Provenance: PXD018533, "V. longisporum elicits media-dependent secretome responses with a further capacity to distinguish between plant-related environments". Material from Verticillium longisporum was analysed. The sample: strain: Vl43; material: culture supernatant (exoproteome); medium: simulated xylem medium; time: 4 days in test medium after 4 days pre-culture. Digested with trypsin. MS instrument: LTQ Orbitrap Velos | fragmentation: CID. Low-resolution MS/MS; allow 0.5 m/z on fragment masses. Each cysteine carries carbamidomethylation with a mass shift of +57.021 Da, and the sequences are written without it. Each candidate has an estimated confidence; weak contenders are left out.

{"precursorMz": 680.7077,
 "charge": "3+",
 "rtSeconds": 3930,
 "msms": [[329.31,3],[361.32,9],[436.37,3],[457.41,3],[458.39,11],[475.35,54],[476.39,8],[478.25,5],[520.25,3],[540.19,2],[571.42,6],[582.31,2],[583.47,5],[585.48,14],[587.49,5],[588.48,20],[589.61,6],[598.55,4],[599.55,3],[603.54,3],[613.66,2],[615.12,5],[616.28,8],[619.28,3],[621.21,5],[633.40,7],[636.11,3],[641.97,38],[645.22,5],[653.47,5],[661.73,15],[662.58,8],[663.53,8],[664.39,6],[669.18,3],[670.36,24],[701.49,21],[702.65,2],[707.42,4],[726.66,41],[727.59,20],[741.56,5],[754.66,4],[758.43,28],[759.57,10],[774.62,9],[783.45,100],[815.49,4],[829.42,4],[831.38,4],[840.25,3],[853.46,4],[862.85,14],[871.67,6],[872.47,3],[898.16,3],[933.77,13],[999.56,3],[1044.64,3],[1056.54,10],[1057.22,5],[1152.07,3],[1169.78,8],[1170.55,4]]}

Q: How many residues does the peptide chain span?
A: A total of 22 residues.

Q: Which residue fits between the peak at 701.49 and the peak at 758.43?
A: The gap equals 56.94 and corresponds to glycine (G), which has a residue mass of 57.02.

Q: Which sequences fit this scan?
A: TGGTSSAAPVVAGIIGLLNDAR - near certain, 99%

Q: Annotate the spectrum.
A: {"361.32": "y3+", "475.35": "y4+", "588.48": "y5+", "701.49": "y6+", "758.43": "y7+", "871.67": "y8+", "436.37": "y8++", "862.85": "y18++", "633.40": "b8+", "829.42": "b10+", "999.56": "b12+", "1056.54": "b13+", "1169.78": "b14+", "585.48": "b14++", "641.97": "b15++", "670.36": "b16++", "726.66": "b17++", "783.45": "b18++", "898.16": "b20++", "933.77": "b21++", "457.41": "y4-H2O+", "458.39": "y4-NH3+", "571.42": "y5-NH3+", "661.73": "b16-H2O++", "774.62": "b18-H2O++", "476.39": "y4+ iso1", "589.61": "y5+ iso1", "702.65": "y6+ iso1", "759.57": "y7+ iso1", "872.47": "y8+ iso1"}

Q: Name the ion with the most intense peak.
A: m/z 783.45, ion b18++, the first 18 residues (TGGTSSAAPVVAGIIGLL), charge 2+.

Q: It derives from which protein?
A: Metal resistance protein YCF1 (BN1708_004429, A0A0G4M121), residues 385 to 406; it is shared, with other genes numbering 2.

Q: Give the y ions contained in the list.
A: y3, y4, y5, y6, y7, y8 and y18.

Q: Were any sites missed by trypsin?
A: None.